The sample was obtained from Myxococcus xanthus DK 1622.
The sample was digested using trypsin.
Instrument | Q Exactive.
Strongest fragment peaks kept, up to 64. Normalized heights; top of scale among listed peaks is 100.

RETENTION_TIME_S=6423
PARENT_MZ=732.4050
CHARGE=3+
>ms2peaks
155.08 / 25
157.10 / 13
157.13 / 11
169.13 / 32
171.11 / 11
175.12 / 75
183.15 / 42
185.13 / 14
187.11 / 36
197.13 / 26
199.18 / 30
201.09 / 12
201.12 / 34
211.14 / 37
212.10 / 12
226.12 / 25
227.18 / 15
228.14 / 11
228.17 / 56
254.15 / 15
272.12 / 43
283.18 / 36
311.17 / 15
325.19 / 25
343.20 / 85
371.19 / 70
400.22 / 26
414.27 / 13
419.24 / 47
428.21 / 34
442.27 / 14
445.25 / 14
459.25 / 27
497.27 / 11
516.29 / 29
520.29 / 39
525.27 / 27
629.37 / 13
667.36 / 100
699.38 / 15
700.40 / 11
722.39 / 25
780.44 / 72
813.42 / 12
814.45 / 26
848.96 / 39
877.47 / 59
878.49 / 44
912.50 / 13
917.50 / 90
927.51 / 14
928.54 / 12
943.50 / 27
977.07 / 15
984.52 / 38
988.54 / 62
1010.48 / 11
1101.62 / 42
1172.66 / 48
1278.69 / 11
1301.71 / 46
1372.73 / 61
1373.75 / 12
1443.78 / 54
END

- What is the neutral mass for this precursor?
  Mass (neutral) 2194.193 Da, computed as (m/z − 1.00728) × 3.

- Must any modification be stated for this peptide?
  No reportable modification.

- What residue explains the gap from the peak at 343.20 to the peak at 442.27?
  Subtraction gives 99.07, which matches the residue mass of valine (V) (99.07).

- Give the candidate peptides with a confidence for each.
  VKDVGPGVAAEALAHLFTPFR
Assignment confidence: 99%

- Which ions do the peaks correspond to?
  y5 (667.36); y7 (917.50); b3 (343.20); y1 (175.12); y6 (780.44); internal VAAE (371.19); y8 (988.54); y12 (1372.73); y17 2+ (877.47); b2 (228.17); y13 (1443.78); y10 (1172.66); y3 (419.24); y11 (1301.71); internal DVG (272.12); y9 (1101.62); y16 2+ (848.96); y4 (520.29); y19 2+ (984.52); b2-NH3 (211.14); internal PGVAAE (525.27); y7 2+ (459.25); internal KDVG (400.22); internal GP (155.08); b3-H2O (325.19); y13 2+ (722.39); internal VGPG (311.17); internal VGP (254.15); b15-H2O 2+ (699.38); b4 (442.27); internal AL (185.13); internal VG (157.10); a4 (414.27); internal GPG (212.10); internal AE (201.09); internal GVA (228.14); internal VA (171.11); internal AL-CO (157.13)

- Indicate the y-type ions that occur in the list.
  y1, y3, y4, y5, y6, y7, y8, y9, y10, y11, y12, y13, y16, y17 and y19.

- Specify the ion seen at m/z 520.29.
  m/z 520.29 is y4: the last 4 residues (TPFR), charge 1+.